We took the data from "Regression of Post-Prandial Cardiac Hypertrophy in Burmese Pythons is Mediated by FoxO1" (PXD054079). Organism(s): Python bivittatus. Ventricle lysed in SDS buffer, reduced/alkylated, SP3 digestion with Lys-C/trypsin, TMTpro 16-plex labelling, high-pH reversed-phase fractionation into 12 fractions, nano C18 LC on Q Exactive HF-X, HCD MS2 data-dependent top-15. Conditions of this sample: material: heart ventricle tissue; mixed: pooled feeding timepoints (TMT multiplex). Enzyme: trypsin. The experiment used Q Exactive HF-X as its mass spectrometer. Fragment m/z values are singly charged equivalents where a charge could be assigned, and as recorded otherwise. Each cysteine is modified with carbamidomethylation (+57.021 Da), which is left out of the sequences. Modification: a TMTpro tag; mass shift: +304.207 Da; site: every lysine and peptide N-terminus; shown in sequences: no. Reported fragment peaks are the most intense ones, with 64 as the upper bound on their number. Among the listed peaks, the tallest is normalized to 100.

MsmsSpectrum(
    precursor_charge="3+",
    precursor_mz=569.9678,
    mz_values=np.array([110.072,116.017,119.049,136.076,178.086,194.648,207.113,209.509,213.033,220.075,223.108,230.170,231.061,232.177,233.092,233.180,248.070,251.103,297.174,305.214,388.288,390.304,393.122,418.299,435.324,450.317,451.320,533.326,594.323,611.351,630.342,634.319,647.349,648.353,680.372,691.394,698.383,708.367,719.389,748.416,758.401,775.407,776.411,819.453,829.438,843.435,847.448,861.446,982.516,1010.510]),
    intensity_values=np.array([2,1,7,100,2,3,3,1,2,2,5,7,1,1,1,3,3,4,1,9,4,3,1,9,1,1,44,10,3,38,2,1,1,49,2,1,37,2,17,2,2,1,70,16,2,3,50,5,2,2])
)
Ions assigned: 451.32 = y1, 611.35 = y2, 698.38 = y3, 861.45 = y4, 418.30 = b1, 533.33 = b2, 648.35 = b3, 719.39 = b4, 776.41 = b5, 847.45 = b6, 1010.51 = b7, 594.32 = y2-17, 680.37 = y3-18, 843.44 = y4-18, 630.34 = b3-18, 758.40 = b5-18, 829.44 = b6-18, 390.30 = a1, 691.39 = a4, 748.42 = a5, 819.45 = a6, 982.52 = a7, 220.08 = internal-SC-28, 223.11 = internal-YS-28, 231.06 = internal-DD, 233.09 = internal-YS-18, 248.07 = internal-SC, 251.10 = internal-YS, 136.08 = imm(Y), 305.21 = cleaved tag
Matches:
1. LDDAGAYSCK: 99%
PTMs: only the fixed ones; Elemental formula: C61[13C]14H120N14[15N]4O24S; Precursor error: +1.2 ppm; Share of listed intensity explained: 91%; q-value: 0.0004; From protein: Titin (TTN, A0A9F5I8Y1); Species: Python bivittatus; Order not shown by the fragments: none